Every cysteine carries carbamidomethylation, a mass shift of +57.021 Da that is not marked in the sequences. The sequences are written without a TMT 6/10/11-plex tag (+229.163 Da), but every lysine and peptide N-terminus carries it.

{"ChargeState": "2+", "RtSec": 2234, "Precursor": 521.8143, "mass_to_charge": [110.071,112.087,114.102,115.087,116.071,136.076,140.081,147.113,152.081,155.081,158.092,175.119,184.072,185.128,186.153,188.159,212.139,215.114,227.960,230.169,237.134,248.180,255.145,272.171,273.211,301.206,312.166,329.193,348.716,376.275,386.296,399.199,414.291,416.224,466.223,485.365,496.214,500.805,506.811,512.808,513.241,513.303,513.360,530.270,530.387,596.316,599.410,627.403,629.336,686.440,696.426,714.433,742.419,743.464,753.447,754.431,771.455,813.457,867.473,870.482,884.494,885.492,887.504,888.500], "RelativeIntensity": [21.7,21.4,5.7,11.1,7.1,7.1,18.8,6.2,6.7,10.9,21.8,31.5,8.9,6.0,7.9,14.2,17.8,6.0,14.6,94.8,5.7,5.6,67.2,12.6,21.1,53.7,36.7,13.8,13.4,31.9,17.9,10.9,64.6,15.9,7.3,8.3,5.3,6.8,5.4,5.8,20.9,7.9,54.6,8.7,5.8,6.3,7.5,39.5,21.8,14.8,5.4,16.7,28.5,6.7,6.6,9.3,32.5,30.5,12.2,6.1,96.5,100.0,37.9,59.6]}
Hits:
1) AIVNSGPR - 0.99
Modifications: only the fixed ones
Monoisotopic mass: 1041.6134 Da
Intensity explained: 57%
Source protein: Small ribosomal subunit protein uS7B (RpS5b, Q9VFE4)
Position in protein: 141-148
Species: Drosophila melanogaster
Termini: one end was not made by the enzyme
Order taken from the database: none
Peak identities:
- y1, 175.119
- y2, 272.171
- y3, 329.193
- y4, 416.224
- y5, 530.270
- y6, 629.336
- y7, 742.419
- b1, 301.206
- b2, 414.291
- b3, 513.360
- b4, 627.403
- b5, 714.433
- b6, 771.455
- y1-NH3, 158.092
- y2-NH3, 255.145
- y3-NH3, 312.166
- y4-NH3, 399.199
- y5-NH3, 513.241
- b5-H2O, 696.426
- b6-H2O, 753.447
- b6-NH3, 754.431
- a1, 273.211
- a2, 386.296
- a3, 485.365
- a4, 599.410
- a5, 686.440
- a6, 743.464
- prec-H2O++, 512.808
- prec-NH3++, 513.303
- int GP, 155.081
- immonium R-NH3, 112.087
- whole tag, 230.169

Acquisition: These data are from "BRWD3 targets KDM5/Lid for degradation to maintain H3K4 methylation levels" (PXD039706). This one is from Drosophila melanogaster. Sample conditions: material: embryos; time: 18-24 h after egg laying; extract: anti-HA immunoprecipitation; mixed conditions: BRWD3-HA IP and Oregon-R control IP, 3 replicates each. Cleaved with trypsin. Instrument = Orbitrap Fusion; fragmentation = HCD.